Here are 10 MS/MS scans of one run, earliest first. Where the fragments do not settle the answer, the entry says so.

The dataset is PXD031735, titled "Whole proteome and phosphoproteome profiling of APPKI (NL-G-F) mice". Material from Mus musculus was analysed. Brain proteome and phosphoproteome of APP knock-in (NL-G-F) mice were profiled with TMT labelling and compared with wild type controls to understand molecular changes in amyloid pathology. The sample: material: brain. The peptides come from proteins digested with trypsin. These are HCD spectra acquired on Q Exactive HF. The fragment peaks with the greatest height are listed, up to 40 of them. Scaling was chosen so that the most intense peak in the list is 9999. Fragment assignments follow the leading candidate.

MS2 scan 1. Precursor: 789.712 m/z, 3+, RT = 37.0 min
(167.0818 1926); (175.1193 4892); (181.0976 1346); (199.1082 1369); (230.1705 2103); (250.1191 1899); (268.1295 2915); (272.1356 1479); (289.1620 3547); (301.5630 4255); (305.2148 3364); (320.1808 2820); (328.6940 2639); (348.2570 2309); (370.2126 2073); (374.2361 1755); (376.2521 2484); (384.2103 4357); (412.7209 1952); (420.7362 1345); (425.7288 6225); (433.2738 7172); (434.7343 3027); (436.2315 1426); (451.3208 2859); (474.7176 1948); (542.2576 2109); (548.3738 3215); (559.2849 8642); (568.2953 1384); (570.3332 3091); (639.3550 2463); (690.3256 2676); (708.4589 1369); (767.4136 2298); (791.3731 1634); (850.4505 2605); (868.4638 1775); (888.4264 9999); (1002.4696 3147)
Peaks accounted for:
m/z 175.1193: y1
m/z 559.2849: y5
m/z 690.3256: y6
m/z 791.3731: y7
m/z 888.4264: y8
m/z 1002.4696: y9
m/z 433.2738: b1
m/z 570.3332: b2
m/z 542.2576: y5-17
m/z 639.3550: b3-98
m/z 320.1808: b3-98^2
m/z 767.4136: b4-98
m/z 384.2103: b4-98^2
m/z 868.4638: b5-98
m/z 434.7343: b5-98^2
m/z 474.7176: b5-18^2
m/z 181.0976: int. TP-18
m/z 199.1082: int. TP
m/z 305.2148: tag ion
Candidates:
1. (+304.21)-QHS(+79.97)QTPSTLNPTMPASER selected as M+1	secure
Mods: a TMTpro tag on the N-terminus and phosphorylation on S3
Monoisotopic mass: 2365.1058 Da
Stretches of unproven order: S3-L9, P14-E17

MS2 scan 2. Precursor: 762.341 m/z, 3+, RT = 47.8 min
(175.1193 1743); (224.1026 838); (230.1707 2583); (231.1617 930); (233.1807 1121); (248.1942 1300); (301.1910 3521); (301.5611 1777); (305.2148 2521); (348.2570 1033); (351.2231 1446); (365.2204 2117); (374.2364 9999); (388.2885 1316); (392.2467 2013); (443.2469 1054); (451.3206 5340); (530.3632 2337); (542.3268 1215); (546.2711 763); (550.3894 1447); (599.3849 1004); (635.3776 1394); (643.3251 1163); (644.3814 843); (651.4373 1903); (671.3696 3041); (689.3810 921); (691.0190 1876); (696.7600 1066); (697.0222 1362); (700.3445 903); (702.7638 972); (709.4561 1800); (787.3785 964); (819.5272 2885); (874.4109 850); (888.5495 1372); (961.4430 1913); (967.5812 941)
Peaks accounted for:
m/z 175.1193: y1
m/z 546.2711: y4
m/z 643.3251: y5
m/z 700.3445: y6
m/z 787.3785: y7
m/z 874.4109: y8
m/z 961.4430: y9
m/z 231.1617: b1^2
m/z 301.1910: b3-98^2
m/z 365.2204: b4-98^2
m/z 305.2148: tag ion
Candidates:
1. [+304.2071]-RAS[+79.9663]QSS[+79.9663]LESSSGPPC[+58.0055]IR selected as M+1	uncertain
2. [+304.2071]-RAS[+79.9663]QS[+79.9663]SLESSSGPPC[+58.0055]IR selected as M+1	outside chance
The site of the modification is ambiguous.

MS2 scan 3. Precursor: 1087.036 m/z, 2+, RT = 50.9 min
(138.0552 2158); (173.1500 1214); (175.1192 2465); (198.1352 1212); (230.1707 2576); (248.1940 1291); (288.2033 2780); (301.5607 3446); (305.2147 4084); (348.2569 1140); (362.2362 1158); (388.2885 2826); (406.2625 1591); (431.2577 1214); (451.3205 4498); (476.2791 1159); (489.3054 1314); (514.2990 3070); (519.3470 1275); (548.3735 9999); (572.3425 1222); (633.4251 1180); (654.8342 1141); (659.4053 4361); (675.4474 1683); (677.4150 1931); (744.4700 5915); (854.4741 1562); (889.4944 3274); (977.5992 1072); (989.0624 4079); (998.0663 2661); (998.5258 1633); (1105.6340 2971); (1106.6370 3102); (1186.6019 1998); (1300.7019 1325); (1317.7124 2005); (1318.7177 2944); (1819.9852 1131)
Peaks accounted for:
m/z 451.3205: y1
m/z 548.3735: y2
m/z 677.4150: y3
m/z 889.4944: y5
m/z 406.2625: b1
m/z 519.3470: b2
m/z 675.4474: b3
m/z 659.4053: y3-18
m/z 744.4700: b4-98
m/z 305.2147: tag ion
Candidates:
1. (+304.21)-TIRS(+79.97)PYT(+79.97)PDEPK(+304.21) selected as M+1	uncertain
2. (+304.21)-TIRS(+79.97)PY(+79.97)TPDEPK(+304.21) selected as M+1	outside chance
3. (+304.21)-TIRSPY(+79.97)T(+79.97)PDEPK(+304.21) selected as M+1	outside chance
The site of the modification is ambiguous.

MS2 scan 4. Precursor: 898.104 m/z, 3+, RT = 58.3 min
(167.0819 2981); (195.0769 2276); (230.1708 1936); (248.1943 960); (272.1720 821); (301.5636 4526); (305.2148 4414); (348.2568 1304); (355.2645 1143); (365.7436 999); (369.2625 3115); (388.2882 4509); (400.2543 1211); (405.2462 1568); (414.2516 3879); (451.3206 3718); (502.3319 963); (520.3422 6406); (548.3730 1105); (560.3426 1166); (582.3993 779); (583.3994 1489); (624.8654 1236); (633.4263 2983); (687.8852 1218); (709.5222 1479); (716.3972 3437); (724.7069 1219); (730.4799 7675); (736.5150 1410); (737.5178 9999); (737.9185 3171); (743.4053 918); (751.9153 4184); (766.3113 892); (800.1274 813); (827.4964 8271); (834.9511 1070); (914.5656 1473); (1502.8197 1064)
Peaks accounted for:
m/z 451.3206: y1
m/z 737.5178: b1
m/z 369.2625: b1^2
m/z 560.3426: b5^2
m/z 624.8654: b6^2
m/z 520.3422: y2-98
m/z 633.4263: y3-98
m/z 730.4799: y4-98
m/z 365.7436: y4-98^2
m/z 687.8852: b8-98^2
m/z 716.3972: b9-98^2
m/z 1502.8197: b10-98
m/z 751.9153: b10-98^2
m/z 709.5222: a1
m/z 305.2148: tag ion
Candidates:
1. (+304.21)-K(+304.21)PGNNEGS(+79.97)GAPS(+79.97)PLS(+79.97)K(+304.21)	secure
Mods: a TMTpro tag on the N-terminus, a TMTpro tag on K1, phosphorylation on S8, phosphorylation on S12, phosphorylation on S15 and a TMTpro tag on K16
Monoisotopic mass: 2691.2893 Da
Stretches of unproven order: P2-N5, G7-S15

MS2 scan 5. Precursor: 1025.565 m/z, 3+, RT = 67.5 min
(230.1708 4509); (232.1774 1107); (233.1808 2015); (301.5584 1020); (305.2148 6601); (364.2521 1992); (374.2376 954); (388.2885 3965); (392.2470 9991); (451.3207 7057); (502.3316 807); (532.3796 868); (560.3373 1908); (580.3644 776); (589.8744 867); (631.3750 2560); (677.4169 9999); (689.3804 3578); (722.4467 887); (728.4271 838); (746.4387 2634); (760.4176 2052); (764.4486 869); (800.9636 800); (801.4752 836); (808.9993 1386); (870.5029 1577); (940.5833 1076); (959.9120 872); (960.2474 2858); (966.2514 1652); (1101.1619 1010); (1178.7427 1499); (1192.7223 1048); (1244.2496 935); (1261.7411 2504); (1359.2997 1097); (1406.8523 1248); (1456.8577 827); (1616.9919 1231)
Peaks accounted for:
m/z 451.3207: y1
m/z 580.3644: y2
m/z 677.4169: y3
m/z 392.2470: b1
m/z 560.3373: b3
m/z 689.3804: b4
m/z 760.4176: b5
m/z 1192.7223: b6
m/z 746.4387: y4-98
m/z 1178.7427: y5-98
m/z 589.8744: y5-98^2
m/z 1406.8523: y7-98
m/z 1616.9919: y9-98
m/z 808.9993: y9-98^2
m/z 1261.7411: b7-98
m/z 631.3750: b7-98^2
m/z 800.9636: b10-98^2
m/z 364.2521: a1
m/z 532.3796: int. VK(+304.21)
m/z 801.4752: int. PAEAK(+304.21)
m/z 305.2148: tag ion
Candidates:
1. (+304.21)-SPAEAK(+304.21)S(+79.97)PIEVK(+304.21)S(+79.97)PEK(+304.21) selected as M+1	secure
Mods: a TMTpro tag on the N-terminus, a TMTpro tag on K6, phosphorylation on S7, a TMTpro tag on K12, phosphorylation on S13 and a TMTpro tag on K16
Monoisotopic mass: 3072.6656 Da
Stretches of unproven order: P2-A3, S7-S13

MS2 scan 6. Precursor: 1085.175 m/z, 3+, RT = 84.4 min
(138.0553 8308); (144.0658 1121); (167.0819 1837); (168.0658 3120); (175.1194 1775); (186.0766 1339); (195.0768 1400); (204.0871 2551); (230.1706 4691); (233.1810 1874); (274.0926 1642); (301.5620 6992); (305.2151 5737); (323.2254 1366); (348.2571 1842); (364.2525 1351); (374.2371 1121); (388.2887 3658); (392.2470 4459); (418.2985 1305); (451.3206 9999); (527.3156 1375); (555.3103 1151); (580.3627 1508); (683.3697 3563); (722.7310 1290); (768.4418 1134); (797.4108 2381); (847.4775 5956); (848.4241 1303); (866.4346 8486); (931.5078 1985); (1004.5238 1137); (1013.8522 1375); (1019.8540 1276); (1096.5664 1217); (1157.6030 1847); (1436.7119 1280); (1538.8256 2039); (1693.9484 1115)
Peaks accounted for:
m/z 451.3206: y1
m/z 580.3627: y2
m/z 768.4418: y4
m/z 931.5078: y5
m/z 1157.6030: y7
m/z 1693.9484: y12
m/z 847.4775: y12^2
m/z 392.2470: b1
m/z 555.3103: b2
m/z 683.3697: b3
m/z 797.4108: b4
m/z 866.4346: b5-98
m/z 364.2525: a1
m/z 527.3156: a2
m/z 305.2151: tag ion
Candidates:
1. (+304.21)-SYQNS(+79.97)PSS(+79.97)EDGIRPLPEYSTEK(+304.21) selected as M+1	uncertain
2. (+304.21)-SYQNS(+79.97)PS(+79.97)SEDGIRPLPEYSTEK(+304.21) selected as M+1	uncertain
The site of the modification is ambiguous.

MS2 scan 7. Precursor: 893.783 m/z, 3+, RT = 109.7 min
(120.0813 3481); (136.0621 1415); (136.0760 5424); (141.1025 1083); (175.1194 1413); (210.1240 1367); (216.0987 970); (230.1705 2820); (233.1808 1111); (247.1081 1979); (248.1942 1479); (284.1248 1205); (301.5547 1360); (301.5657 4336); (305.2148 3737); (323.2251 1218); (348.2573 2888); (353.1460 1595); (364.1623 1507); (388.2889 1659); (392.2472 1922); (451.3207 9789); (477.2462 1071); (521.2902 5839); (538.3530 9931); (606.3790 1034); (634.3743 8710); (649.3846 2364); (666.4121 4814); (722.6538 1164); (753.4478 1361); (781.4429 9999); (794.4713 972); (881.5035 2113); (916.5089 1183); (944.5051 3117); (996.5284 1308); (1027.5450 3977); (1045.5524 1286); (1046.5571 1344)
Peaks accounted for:
m/z 451.3207: y1
m/z 538.3530: y2
m/z 666.4121: y3
m/z 794.4713: y4
m/z 881.5035: y5
m/z 996.5284: y6
m/z 392.2472: b1
m/z 521.2902: b2
m/z 634.3743: b3
m/z 781.4429: b4
m/z 944.5051: b5
m/z 1045.5524: b6
m/z 649.3846: y3-17
m/z 1027.5450: b6-18
m/z 606.3790: a3
m/z 753.4478: a4
m/z 916.5089: a5
m/z 216.0987: int. SQ
m/z 120.0813: Imm-F
m/z 136.0760: Imm-Y
m/z 305.2148: tag ion
m/z 1046.5571: b6+i
Candidates:
1. (+304.21)-SELFYTLNGS(+79.97)SVDSQQSK(+304.21) selected as M+1	uncertain
2. (+304.21)-SELFYTLNGSS(+79.97)VDSQQSK(+304.21) selected as M+1	uncertain
The site of the modification is ambiguous.

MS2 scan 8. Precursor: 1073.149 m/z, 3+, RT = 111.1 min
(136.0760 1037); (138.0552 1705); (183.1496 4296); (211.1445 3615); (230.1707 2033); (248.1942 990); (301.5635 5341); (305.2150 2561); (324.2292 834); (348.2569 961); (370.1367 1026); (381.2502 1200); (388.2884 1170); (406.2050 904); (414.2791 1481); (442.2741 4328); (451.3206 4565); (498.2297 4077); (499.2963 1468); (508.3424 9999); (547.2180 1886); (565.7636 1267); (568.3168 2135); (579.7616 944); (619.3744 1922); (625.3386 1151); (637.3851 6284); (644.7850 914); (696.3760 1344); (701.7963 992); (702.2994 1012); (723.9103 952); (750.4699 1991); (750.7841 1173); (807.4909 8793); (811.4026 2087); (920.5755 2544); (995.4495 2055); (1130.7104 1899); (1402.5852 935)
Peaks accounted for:
m/z 451.3206: y1
m/z 508.3424: y2
m/z 637.3851: y3
m/z 750.4699: y4
m/z 807.4909: y5
m/z 920.5755: y6
m/z 1130.7104: y8
m/z 442.2741: b1
m/z 499.2963: b2
m/z 619.3744: y3-18
m/z 568.3168: b3-98
m/z 625.3386: b4-98
m/z 696.3760: b5-98
m/z 811.4026: b6-98
m/z 406.2050: b6-98^2
m/z 547.2180: b8-98^2
m/z 414.2791: a1
m/z 183.1496: int. PL-28
m/z 211.1445: int. PL
m/z 324.2292: int. PLL
m/z 381.2502: int. PLLG
m/z 136.0760: Imm-Y
m/z 305.2150: tag ion
Candidates:
1. (+304.21)-HGS(+79.97)GADS(+79.97)DYENTQSGDPLLGLEGK(+304.21) selected as M+2	favoured
2. (+304.21)-HGSGADS(+79.97)DY(+79.97)EN(+0.98)TQSGDPLLGLEGK(+304.21) selected as M+1	outside chance
3. (+304.21)-HGS(+79.97)GADSDY(+79.97)ENTQSGDPLLGLEGK(+304.21) selected as M+2	outside chance

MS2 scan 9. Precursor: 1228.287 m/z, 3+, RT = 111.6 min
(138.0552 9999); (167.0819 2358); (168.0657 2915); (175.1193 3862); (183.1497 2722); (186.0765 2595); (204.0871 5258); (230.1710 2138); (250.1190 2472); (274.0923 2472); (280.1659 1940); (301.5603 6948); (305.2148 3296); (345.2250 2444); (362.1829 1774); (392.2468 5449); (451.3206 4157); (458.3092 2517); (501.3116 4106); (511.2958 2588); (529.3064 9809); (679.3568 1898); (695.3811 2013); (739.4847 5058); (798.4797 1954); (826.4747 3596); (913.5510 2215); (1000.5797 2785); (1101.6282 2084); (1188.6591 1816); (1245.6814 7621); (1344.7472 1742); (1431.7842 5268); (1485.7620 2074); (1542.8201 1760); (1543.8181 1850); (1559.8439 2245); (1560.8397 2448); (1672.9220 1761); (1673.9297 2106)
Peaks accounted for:
m/z 175.1193: y1
m/z 345.2250: y3
m/z 458.3092: y4
m/z 739.4847: y7
m/z 913.5510: y9
m/z 1000.5797: y10
m/z 1101.6282: y11
m/z 1188.6591: y12
m/z 1245.6814: y13
m/z 1344.7472: y14
m/z 1431.7842: y15
m/z 1559.8439: y16
m/z 1672.9220: y17
m/z 392.2468: b1
m/z 529.3064: b2
m/z 826.4747: b5
m/z 679.3568: b10^2
m/z 1485.7620: b11
m/z 1542.8201: y16-17
m/z 511.2958: b2-18
m/z 695.3811: b4-18
m/z 501.3116: a2
m/z 798.4797: a5
m/z 305.2148: tag ion
m/z 1543.8181: y16-17+i
m/z 1560.8397: y16+i
m/z 1673.9297: y17+i
Candidates:
1. (+304.21)-SHPSLSTTNQQM(+15.99)S(+79.97)PIIQSVGSTSSSPALLGIR selected as M+1	probable
Mods: a TMTpro tag on the N-terminus, oxidation on M12 and phosphorylation on S13
Monoisotopic mass: 3680.8405 Da
Stretches of unproven order: P3-L5, S6-Q10, M12-I15, P26-L28, G30-I31

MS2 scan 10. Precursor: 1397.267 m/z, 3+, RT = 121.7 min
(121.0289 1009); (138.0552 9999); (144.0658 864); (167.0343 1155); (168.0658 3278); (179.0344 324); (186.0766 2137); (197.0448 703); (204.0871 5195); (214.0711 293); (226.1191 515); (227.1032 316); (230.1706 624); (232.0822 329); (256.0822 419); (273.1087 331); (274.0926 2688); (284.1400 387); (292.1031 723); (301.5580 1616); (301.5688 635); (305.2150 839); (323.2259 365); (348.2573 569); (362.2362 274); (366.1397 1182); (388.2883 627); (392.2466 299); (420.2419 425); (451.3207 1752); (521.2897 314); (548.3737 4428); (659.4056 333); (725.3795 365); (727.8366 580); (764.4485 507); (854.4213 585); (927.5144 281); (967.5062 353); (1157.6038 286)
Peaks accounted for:
m/z 451.3207: y1
m/z 548.3737: y2
m/z 764.4485: y4
m/z 927.5144: y5
m/z 1157.6038: y7
m/z 392.2466: b1
m/z 521.2897: b2
m/z 725.3795: b4
m/z 854.4213: b5
m/z 967.5062: b6
m/z 659.4056: y3-18
m/z 305.2150: tag ion
Candidates:
1. (+304.21)-SEGFELYNNSAQN(+0.98)GS(+79.97)PES(+79.97)PQM(+15.99)PWTEYSEPK(+304.21) selected as M+1	uncertain
2. (+304.21)-SEGFELYNN(+0.98)SAQNGS(+79.97)PES(+79.97)PQM(+15.99)PWTEYSEPK(+304.21) selected as M+1	outside chance
3. (+304.21)-SEGFELYN(+0.98)NSAQNGS(+79.97)PES(+79.97)PQM(+15.99)PWTEYSEPK(+304.21) selected as M+1	outside chance